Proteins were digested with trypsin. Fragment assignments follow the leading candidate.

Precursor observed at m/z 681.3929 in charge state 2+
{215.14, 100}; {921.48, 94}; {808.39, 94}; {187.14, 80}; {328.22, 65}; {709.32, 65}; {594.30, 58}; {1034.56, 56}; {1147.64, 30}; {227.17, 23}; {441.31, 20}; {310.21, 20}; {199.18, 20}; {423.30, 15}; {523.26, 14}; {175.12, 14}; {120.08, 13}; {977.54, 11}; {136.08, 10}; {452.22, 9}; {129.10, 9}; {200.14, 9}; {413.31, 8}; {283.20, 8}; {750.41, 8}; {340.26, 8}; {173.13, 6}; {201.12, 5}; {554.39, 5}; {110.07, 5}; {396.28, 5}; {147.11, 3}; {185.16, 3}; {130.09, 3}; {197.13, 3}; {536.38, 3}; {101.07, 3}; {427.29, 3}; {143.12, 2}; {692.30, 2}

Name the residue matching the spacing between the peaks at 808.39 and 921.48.
The residue matching the gap of 113.09 is leucine or isoleucine (L/I), residue mass 113.08.

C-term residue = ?
Residue: arginine (R).

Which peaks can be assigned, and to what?
- 175.12: y(1)+ +R
- 452.22: y(3)+ +NY
- 523.26: y(4)+ +A
- 594.30: y(5)+ +A
- 709.32: y(6)+ +D
- 808.39: y(7)+ +V
- 921.48: y(8)+ +L
- 1034.56: y(9)+ +L
- 1147.64: y(10)+ +L
- 215.14: b(2)+ +TL
- 328.22: b(3)+ +L
- 441.31: b(4)+ +L
- 554.39: b(5)+ +L
- 692.30: y(6)-NH3+
- 197.13: b(2)-H2O+
- 310.21: b(3)-H2O+
- 423.30: b(4)-H2O+
- 536.38: b(5)-H2O+
- 187.14: a(2)+
- 413.31: a(4)+
- 199.18: internal LL-CO
- 227.17: internal LL
- 340.26: internal LLL
- 136.08: immonium Y

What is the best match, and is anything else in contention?
TLLLLVDAANYR (confidence 0.99)

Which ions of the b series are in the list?
b2, b3, b4 and b5.

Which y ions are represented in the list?
y1, y3, y4, y5, y6, y7, y8, y9 and y10.